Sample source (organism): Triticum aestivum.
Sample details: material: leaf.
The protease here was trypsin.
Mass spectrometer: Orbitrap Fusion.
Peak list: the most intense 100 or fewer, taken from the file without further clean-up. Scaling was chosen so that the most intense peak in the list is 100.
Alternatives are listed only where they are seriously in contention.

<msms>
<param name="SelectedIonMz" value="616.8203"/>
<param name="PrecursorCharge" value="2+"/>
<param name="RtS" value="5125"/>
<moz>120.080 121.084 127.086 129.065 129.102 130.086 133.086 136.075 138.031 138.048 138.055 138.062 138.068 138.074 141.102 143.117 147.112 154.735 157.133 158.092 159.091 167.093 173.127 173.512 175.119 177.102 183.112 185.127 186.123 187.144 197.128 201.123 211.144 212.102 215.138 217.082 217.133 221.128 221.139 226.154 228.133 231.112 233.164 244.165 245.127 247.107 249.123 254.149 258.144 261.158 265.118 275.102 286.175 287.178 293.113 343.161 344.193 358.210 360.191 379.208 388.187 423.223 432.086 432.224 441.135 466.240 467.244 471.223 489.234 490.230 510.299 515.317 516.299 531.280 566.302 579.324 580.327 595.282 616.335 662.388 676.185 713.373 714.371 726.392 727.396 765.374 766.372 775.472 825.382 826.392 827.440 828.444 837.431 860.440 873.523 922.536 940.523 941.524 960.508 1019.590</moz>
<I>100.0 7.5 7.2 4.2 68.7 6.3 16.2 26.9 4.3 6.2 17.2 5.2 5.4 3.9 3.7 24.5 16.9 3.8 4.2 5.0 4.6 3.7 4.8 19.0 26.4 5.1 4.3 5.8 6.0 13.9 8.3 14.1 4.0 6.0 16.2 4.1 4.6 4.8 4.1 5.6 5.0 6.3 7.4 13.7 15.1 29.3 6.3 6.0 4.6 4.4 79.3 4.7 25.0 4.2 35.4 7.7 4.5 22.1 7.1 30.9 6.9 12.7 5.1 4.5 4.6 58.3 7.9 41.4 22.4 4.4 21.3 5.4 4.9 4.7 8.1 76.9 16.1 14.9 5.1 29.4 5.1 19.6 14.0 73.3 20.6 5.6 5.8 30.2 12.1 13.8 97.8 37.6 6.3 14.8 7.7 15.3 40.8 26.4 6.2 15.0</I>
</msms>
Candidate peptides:
  EYLTFLSGFR (confident, 99%)
Modified residues: none
Calculated mass: 1231.6237 Da
Backbone bonds with an ion: 7 of 9
Order taken from the database: E1-Y2, G8-F9
Interpreted peaks: {"175.119": "y1+", "379.208": "y3+", "466.240": "y4+", "579.324": "y5+", "726.392": "y6+", "827.440": "y7+", "940.523": "y8+", "293.113": "b2+", "158.092": "y1-NH3+", "275.102": "b2-H2O+", "388.187": "b3-H2O+", "489.234": "b4-H2O+", "265.118": "a2+", "173.127": "internal LS-CO", "183.112": "internal LS-H2O", "187.144": "internal LT-CO", "197.128": "internal LT-H2O", "201.123": "internal LS", "215.138": "internal LT", "221.128": "internal TF-CO", "231.112": "internal TF-H2O", "233.164": "internal FL-CO", "249.123": "internal TF", "258.144": "internal LSG", "261.158": "internal FL", "120.080": "imm F", "136.075": "imm Y", "121.084": "imm F isotope", "467.244": "y4+ isotope", "580.327": "y5+ isotope", "727.396": "y6+ isotope", "828.444": "y7+ isotope", "941.524": "y8+ isotope"}